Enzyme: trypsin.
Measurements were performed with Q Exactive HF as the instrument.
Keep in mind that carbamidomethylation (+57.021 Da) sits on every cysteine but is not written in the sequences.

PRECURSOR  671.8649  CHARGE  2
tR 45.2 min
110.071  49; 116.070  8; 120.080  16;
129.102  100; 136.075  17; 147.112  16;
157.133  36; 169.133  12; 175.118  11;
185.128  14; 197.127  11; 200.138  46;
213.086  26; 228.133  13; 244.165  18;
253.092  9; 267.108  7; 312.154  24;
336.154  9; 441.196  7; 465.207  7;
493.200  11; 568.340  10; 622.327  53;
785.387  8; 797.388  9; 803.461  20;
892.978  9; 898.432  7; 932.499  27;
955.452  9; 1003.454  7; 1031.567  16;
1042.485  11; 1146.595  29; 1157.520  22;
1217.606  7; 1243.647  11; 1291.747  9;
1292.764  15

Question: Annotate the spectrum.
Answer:
147.11 y1
803.46 y7
932.50 y8
1031.57 y9
1146.60 y10
1243.65 y11
622.33 y11^2
197.13 b2
312.15 b3
129.10 y1-H2O
169.13 a2
441.20 int. PDVE

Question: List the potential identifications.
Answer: VPDVESQLQSIK
ID confidence: 0.99

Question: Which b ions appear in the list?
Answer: b2 and b3.

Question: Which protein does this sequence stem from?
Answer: Prominin-1-A-like isoform X1 (LOC116292800, A0A6P8HTV5, Actinia tenebrosa), residues 330 to 341.